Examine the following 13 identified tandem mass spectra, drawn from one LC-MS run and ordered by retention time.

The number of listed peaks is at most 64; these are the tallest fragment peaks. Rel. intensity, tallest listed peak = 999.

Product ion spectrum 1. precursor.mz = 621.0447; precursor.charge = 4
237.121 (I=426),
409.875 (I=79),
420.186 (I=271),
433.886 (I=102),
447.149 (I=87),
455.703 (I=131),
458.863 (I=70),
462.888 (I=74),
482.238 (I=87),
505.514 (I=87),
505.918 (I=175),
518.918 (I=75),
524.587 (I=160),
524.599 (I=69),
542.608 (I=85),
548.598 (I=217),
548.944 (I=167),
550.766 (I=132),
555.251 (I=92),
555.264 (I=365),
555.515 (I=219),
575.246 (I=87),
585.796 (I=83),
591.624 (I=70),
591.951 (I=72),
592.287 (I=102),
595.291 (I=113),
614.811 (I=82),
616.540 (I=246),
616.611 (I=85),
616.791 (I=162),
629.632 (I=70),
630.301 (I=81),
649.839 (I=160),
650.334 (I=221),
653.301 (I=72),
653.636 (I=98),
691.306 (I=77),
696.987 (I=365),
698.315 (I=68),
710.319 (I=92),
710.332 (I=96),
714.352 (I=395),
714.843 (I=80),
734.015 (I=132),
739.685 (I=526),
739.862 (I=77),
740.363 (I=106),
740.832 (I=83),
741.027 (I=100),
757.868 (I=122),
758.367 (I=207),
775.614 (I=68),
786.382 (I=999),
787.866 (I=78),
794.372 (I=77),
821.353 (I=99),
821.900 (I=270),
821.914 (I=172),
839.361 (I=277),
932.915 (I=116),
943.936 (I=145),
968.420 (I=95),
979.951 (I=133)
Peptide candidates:
- TYKMADEAGSEAHREGETRNTK 0.99
Peak labels:
409.88: y10³⁺
649.84: y11²⁺
714.35: y12²⁺
757.87: y13²⁺
786.38: y14²⁺
524.59: y14³⁺
821.90: y15²⁺
943.94: y17²⁺
629.63: y17³⁺
653.30: y18³⁺
696.99: y19³⁺
739.69: y20³⁺
595.29: b5
710.32: b6
839.36: b7
420.19: b7²⁺
455.70: b8²⁺
821.35: b7-H2O
237.12: a2
616.54: parent-H2O⁴⁺
616.79: parent-NH3⁴⁺
653.64: y18³⁺ iso1
758.37: y13²⁺ iso1

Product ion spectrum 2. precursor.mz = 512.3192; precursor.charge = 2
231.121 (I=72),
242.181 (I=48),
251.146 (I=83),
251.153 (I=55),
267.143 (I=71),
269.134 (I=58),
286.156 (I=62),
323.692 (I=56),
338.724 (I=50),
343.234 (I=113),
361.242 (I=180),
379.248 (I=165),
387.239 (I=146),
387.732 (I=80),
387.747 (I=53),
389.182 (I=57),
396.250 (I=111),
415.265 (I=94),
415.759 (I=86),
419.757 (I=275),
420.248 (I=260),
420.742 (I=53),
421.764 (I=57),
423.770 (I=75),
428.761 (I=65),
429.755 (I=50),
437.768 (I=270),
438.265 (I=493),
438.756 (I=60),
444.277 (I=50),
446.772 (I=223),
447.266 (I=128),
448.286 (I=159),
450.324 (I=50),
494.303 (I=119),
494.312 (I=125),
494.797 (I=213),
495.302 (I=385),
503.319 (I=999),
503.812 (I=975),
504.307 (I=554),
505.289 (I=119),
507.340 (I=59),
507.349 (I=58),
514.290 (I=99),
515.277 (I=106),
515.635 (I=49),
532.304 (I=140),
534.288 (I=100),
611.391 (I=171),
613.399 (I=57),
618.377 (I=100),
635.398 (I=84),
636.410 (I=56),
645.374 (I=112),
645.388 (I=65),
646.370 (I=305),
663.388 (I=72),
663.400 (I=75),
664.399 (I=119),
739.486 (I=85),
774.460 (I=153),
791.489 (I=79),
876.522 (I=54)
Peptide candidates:
- QGVKHIKTL 0.99
Peak labels:
361.24: y3
611.39: y5
739.49: y6
448.29: y8²⁺
663.39: b6
791.49: b7
396.25: b7²⁺
446.77: b8²⁺
343.23: y3-H2O
267.14: b3-H2O
532.30: b5-H2O
645.39: b6-H2O
646.37: b6-NH3
323.69: b6-NH3²⁺
774.46: b7-NH3
387.24: b7-H2O²⁺
387.73: b7-NH3²⁺
437.77: b8-H2O²⁺
438.27: b8-NH3²⁺
635.40: a6
503.32: parent-H2O²⁺
503.81: parent-NH3²⁺
379.25: int KHI
507.34: int KHIK

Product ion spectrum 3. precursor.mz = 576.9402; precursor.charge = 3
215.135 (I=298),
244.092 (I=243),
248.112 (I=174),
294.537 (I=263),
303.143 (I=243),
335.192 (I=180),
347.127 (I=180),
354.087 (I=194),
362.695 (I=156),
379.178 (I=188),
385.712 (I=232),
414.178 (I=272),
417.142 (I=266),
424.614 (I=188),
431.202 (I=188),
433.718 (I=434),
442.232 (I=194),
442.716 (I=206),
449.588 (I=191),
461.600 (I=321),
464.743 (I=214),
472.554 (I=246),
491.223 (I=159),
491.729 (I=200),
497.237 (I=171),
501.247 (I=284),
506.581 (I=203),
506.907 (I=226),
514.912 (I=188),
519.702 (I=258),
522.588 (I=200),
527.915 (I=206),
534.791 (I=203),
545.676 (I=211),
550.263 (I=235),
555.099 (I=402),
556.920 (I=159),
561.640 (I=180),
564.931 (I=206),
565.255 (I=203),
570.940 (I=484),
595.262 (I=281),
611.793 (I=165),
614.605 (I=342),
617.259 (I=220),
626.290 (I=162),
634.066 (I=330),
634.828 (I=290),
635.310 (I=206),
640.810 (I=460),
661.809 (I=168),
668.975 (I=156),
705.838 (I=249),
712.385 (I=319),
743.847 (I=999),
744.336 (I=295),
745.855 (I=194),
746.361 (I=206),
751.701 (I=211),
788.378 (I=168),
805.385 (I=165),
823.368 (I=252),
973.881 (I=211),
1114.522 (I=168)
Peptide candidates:
- EIAHRYNDLGEQHF 0.90
Peak labels:
303.14: y2
431.20: y3
617.26: y5
743.85: y12²⁺
442.72: b7²⁺
414.18: y3-NH3
433.72: b7-H2O²⁺
491.22: b8-H2O²⁺
491.73: b8-NH3²⁺
640.81: b11-H2O²⁺
215.14: a2
570.94: parent-H2O³⁺

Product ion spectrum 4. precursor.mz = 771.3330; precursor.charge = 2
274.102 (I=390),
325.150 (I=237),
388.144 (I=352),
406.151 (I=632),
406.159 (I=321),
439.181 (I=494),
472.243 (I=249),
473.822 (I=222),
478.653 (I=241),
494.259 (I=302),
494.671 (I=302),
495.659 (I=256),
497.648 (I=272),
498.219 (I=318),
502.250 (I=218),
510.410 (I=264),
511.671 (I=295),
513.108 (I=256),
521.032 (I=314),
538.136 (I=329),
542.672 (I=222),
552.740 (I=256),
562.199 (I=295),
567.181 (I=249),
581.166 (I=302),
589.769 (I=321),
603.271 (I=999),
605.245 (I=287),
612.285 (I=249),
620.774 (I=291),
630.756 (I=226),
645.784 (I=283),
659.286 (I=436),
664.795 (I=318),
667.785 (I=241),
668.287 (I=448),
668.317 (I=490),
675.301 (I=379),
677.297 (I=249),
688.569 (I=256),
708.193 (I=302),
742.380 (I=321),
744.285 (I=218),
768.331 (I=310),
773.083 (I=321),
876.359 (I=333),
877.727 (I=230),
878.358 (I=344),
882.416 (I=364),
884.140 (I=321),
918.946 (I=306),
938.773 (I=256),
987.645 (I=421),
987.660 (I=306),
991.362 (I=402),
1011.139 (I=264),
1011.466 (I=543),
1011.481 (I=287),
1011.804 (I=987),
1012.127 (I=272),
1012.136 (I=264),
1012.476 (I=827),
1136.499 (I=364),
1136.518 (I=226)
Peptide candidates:
- TDTEDKGEFLSEGGG 0.90
Peak labels:
406.16: y5
562.20: b5
876.36: b8
1136.52: b10
612.29: b11²⁺
388.14: y5-H2O
603.27: b11-H2O²⁺
667.79: b12-H2O²⁺
668.29: b12-NH3²⁺

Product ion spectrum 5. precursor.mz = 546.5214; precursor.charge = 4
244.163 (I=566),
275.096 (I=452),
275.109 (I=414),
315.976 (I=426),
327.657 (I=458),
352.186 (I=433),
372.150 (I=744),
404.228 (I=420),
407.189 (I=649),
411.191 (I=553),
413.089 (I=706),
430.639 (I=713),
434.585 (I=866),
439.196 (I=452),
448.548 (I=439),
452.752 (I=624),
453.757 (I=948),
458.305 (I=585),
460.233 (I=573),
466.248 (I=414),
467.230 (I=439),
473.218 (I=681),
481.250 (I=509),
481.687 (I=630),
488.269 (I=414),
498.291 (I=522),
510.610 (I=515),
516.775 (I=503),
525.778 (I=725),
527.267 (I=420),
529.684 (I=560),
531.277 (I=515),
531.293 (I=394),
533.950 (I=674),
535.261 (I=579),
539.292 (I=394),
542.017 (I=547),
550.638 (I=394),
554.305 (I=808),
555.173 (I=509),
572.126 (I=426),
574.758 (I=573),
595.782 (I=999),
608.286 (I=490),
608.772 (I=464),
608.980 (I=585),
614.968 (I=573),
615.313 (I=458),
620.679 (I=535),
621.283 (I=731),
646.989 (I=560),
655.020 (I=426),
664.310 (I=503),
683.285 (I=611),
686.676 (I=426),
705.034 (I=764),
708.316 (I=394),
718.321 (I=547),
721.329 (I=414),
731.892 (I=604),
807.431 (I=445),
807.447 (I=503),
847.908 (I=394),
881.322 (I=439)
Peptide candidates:
- QDPWGHETKEAPGPVHLRE 0.90
Peak labels:
554.31: y4
807.45: y7
404.23: y7²⁺
452.75: y8²⁺
488.27: y9²⁺
731.89: y13²⁺
533.95: y14³⁺
614.97: y16³⁺
708.32: b13-H2O²⁺
542.02: parent-H2O⁴⁺

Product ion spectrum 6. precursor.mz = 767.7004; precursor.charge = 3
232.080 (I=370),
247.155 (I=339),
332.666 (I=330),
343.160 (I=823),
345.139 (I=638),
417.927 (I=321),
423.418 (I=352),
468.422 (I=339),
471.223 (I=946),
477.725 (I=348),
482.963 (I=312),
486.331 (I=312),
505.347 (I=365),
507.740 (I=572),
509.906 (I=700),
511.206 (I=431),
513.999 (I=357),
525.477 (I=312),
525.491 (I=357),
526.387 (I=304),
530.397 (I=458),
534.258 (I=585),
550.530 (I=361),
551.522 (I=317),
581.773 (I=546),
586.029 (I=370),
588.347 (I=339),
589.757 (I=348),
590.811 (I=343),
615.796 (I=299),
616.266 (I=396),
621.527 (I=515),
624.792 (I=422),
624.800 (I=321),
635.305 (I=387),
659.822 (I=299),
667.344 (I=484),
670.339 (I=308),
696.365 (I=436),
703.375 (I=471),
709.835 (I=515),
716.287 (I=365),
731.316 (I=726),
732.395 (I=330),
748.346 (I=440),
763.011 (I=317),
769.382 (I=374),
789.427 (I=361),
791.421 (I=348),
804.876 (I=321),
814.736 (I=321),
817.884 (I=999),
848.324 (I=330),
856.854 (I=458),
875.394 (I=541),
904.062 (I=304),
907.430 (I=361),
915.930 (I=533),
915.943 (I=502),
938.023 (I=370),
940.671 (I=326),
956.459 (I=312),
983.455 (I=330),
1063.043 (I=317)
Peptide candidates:
- INDQPVTEGVSEQDGGSTLQRA 0.90
Peak labels:
588.35: y5
732.40: y7
789.43: y8
624.79: y12²⁺
817.88: y16²⁺
915.94: y18²⁺
343.16: b3
471.22: b4
667.34: b6
615.80: y12-H2O²⁺
907.43: y18-NH3²⁺
345.14: int SEQ

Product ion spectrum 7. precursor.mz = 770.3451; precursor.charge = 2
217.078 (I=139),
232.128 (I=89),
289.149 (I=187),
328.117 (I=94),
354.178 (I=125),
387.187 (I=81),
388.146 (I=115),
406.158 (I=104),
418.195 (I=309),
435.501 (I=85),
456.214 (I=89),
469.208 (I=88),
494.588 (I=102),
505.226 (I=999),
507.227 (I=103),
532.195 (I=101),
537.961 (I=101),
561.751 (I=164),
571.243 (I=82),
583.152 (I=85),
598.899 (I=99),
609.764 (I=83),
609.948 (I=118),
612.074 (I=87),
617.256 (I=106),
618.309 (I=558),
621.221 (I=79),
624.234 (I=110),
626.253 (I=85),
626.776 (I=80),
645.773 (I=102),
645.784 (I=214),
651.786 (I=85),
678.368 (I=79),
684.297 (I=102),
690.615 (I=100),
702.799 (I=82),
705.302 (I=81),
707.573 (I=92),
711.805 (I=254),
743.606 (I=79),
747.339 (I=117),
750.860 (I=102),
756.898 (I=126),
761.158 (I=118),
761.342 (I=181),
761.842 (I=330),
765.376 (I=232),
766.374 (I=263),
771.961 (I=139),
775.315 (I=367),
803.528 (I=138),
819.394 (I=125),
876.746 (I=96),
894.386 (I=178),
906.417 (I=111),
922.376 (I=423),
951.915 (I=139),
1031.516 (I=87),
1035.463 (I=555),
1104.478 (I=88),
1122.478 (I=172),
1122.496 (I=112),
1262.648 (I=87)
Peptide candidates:
- DTEDKGEFLSEGGGV 0.99
Peak labels:
232.13: y3
289.15: y4
418.20: y5
505.23: y6
618.31: y7
765.38: y8
217.08: b2
775.32: b7
922.38: b8
1035.46: b9
1122.50: b10
561.75: b10²⁺
711.81: b14²⁺
328.12: b3-H2O
571.24: b5-H2O
1104.48: b10-H2O
645.77: b12-H2O²⁺
702.80: b14-H2O²⁺
894.39: a8
761.34: parent-H2O²⁺
387.19: int LSEG
761.84: parent-H2O²⁺ iso1

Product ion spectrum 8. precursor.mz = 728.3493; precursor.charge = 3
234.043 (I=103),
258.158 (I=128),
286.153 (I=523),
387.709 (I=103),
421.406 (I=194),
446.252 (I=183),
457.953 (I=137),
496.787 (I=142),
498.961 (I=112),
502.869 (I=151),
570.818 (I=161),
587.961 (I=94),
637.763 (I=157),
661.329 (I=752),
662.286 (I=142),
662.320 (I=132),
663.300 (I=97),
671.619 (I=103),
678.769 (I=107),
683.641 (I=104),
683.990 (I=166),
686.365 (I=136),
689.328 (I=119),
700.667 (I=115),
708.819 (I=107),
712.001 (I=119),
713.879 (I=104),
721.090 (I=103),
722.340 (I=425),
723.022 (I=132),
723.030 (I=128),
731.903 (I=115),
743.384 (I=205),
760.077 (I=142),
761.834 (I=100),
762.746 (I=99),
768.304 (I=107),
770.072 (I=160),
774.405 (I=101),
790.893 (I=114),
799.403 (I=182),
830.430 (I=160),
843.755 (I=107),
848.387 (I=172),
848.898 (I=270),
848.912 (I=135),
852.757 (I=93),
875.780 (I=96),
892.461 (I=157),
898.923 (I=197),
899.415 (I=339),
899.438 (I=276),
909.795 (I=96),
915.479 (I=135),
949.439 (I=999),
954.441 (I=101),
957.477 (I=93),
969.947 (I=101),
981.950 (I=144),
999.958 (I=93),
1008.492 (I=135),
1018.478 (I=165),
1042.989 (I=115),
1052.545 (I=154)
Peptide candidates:
- VWTTDTEDKGEFLSEGGGVR 0.90
Peak labels:
661.33: y7
774.41: y8
387.71: y8²⁺
790.89: y15²⁺
848.39: y16²⁺
898.92: y17²⁺
949.44: y18²⁺
286.15: b2
258.16: a2
722.34: parent-H2O³⁺

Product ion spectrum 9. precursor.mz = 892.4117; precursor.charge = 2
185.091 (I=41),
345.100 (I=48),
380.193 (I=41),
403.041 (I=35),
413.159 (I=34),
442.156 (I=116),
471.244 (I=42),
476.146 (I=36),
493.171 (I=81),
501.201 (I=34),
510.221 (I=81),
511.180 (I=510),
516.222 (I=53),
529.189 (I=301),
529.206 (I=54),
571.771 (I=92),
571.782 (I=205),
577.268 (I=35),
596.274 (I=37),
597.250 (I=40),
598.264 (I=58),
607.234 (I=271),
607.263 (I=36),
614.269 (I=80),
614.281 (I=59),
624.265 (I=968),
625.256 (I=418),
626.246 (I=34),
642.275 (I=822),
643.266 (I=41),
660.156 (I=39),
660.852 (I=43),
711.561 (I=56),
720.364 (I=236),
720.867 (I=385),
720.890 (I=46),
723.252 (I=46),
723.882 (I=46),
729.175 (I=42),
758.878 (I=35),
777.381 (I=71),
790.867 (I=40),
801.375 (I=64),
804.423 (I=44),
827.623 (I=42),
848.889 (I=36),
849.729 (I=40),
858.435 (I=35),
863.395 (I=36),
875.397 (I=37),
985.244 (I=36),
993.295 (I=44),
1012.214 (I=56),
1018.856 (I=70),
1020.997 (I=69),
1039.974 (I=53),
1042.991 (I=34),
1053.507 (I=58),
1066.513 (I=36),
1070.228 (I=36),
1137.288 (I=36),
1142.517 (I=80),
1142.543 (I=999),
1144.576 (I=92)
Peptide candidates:
- DDNPSLPPFERPEAEA 0.90
Peak labels:
516.22: y5
801.38: y7
1142.54: y10
571.78: y10²⁺
720.36: y13²⁺
777.38: y14²⁺
345.10: b3
442.16: b4
529.19: b5
642.28: b6
511.18: b5-H2O
624.27: b6-H2O
625.26: b6-NH3
614.28: a6
185.09: int PS
720.87: y13²⁺ iso1

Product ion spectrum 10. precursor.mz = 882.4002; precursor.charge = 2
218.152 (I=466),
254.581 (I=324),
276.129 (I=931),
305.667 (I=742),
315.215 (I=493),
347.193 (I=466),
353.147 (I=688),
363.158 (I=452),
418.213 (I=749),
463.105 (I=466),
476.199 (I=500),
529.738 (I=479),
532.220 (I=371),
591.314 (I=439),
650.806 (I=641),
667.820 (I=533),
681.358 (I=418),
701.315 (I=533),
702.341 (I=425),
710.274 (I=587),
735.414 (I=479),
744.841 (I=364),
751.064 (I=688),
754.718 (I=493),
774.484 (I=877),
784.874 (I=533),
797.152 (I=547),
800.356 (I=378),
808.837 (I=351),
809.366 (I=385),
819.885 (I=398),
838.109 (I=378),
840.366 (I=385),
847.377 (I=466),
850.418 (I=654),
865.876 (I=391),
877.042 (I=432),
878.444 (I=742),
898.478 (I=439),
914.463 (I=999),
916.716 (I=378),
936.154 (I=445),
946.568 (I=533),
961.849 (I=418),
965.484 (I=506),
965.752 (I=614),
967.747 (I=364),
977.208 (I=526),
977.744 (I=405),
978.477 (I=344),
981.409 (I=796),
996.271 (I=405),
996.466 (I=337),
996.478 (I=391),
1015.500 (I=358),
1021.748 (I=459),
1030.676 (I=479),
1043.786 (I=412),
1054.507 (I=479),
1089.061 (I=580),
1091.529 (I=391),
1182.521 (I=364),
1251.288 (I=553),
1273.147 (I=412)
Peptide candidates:
- FQSMTDYGKDLMEKA 0.90
Peak labels:
218.15: y2
347.19: y3
591.31: y5
1054.51: y9
701.32: y12²⁺
744.84: y13²⁺
710.27: b6
529.74: b9²⁺
800.36: y14-NH3²⁺
476.20: b4-H2O

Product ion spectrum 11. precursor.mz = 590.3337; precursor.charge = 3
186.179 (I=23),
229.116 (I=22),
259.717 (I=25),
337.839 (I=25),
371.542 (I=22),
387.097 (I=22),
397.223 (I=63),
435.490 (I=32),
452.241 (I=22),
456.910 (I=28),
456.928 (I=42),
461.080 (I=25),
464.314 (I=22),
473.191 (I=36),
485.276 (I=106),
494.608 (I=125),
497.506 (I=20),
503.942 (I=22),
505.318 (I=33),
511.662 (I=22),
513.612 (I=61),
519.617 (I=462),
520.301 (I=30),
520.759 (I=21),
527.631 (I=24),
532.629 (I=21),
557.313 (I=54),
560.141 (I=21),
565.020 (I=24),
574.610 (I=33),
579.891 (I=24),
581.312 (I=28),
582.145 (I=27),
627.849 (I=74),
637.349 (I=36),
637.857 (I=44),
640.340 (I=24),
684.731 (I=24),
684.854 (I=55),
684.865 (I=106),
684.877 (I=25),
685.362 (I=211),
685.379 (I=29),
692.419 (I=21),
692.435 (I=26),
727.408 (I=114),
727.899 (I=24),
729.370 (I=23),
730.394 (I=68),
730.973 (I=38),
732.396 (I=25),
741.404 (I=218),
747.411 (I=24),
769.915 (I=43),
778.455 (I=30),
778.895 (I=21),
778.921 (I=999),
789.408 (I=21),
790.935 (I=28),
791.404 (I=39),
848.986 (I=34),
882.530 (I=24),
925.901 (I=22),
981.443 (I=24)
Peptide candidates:
- VLPWLKDKLKDEDLG 0.90
Peak labels:
789.41: y7
637.35: y11²⁺
730.39: y12²⁺
778.92: y13²⁺
519.62: y13³⁺
557.31: y14³⁺
790.94: b13²⁺
769.92: y13-H2O²⁺
397.22: int LPW
473.19: int DEDL
637.86: y11²⁺ iso1

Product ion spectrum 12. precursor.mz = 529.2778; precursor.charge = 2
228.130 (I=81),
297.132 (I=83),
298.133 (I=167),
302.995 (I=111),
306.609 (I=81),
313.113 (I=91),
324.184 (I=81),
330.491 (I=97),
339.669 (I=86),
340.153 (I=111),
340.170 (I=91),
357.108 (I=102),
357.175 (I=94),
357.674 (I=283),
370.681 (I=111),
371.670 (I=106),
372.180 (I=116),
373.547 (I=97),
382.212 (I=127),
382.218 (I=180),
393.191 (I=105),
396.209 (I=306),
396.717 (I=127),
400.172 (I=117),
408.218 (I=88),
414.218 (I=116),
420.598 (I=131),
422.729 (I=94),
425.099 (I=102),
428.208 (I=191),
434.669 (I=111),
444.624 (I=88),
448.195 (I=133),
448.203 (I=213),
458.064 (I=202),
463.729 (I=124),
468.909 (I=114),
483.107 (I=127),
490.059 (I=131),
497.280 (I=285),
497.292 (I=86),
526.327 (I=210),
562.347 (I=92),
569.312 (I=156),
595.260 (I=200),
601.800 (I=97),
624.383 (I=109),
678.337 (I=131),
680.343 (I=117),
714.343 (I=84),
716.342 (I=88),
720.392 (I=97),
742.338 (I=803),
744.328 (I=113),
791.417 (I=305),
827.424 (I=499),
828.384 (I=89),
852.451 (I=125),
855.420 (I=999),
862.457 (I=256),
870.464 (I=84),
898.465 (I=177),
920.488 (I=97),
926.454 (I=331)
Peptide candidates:
- M(ox)GSRFFLAL 0.90
Peak labels:
448.20: b4
595.26: b5
298.13: b5²⁺
742.34: b6
371.67: b6²⁺
855.42: b7
428.21: b7²⁺
926.45: b8
463.73: b8²⁺
678.34: b6-CH4SO
791.42: b7-CH4SO
862.46: b8-CH4SO
827.42: a7
497.28: parent-CH4SO²⁺

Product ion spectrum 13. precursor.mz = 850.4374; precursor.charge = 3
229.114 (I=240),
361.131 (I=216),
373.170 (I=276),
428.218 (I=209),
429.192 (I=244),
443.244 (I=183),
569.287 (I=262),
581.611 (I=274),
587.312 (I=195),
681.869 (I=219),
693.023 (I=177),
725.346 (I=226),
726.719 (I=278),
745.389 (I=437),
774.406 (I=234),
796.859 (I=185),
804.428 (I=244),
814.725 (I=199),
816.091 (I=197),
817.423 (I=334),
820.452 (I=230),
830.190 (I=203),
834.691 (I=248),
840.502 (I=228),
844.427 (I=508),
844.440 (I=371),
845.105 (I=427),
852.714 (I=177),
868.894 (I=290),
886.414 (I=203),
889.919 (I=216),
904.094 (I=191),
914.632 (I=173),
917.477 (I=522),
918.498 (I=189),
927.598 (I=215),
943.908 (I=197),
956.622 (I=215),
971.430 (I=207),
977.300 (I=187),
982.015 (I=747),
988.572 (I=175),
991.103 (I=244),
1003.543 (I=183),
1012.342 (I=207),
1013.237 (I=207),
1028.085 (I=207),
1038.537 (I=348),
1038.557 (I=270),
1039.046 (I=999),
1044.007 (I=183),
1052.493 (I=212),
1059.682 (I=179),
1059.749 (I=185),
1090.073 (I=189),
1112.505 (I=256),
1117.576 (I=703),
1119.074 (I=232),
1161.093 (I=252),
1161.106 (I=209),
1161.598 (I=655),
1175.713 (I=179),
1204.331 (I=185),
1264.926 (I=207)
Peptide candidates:
- DLSGTLESIPDKLKEFGNTLEDK 0.90
Peak labels:
1052.49: y9
817.42: y14²⁺
917.48: y16²⁺
982.02: y17²⁺
1038.54: y18²⁺
1117.58: y20²⁺
745.39: y20³⁺
1161.09: y21²⁺
229.11: b2
373.17: b4
587.31: b6
569.29: b6-H2O
844.44: parent-H2O³⁺
1161.60: y21²⁺ iso1

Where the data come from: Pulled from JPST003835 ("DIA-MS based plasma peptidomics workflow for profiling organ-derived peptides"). Sample source (organism): Mus musculus. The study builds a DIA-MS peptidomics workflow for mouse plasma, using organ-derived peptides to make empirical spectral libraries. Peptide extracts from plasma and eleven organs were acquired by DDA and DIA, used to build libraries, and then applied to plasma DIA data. The sample: material: plasma; extract: endogenous peptide extract. Was there a digestion step? No, the peptides were measured without protease treatment. The mass spectrometer used for acquisition was timsTOF HT.